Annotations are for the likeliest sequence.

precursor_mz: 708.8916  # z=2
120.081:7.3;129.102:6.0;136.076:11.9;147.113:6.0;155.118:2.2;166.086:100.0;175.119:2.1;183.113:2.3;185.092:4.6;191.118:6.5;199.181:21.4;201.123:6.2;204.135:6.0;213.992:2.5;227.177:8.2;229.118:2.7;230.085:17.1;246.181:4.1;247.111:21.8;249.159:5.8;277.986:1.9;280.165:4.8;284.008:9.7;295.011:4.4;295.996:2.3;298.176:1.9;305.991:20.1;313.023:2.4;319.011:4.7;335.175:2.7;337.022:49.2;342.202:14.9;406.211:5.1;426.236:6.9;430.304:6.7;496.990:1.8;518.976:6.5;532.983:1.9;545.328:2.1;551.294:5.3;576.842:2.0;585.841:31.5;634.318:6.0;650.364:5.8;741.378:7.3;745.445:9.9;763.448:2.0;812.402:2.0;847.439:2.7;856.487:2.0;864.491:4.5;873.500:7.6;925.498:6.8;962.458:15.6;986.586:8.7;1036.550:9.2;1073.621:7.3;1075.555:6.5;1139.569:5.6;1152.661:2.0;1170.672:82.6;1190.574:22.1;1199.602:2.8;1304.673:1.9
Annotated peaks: 147.113 is y1 +K | 246.181 is y2 +V | 430.304 is y4 +AL | 545.328 is y5 +D | 745.445 is y7 +SL | 873.500 is y8 +Q | 986.586 is y9 +I | 1073.621 is y10 +S | 1170.672 is y11 +P | 585.841 is y11²⁺ | 247.111 is b2 +VM[Oxidation] | 129.102 is y1-H2O | 1152.661 is y11-H2O | 183.113 is b2-CH4SO | 280.165 is b3-CH4SO | 298.176 is int PSI | 426.236 is int PSIQ
Peptide: VM[Oxidation]PSIQSLDALVK [99%]
Protein match: Gastrokine-1 (GKN1, Q9NS71)
Neutral mass: 1415.769 Da

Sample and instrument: The sample was obtained from Homo sapiens. Fragmentation = HCD.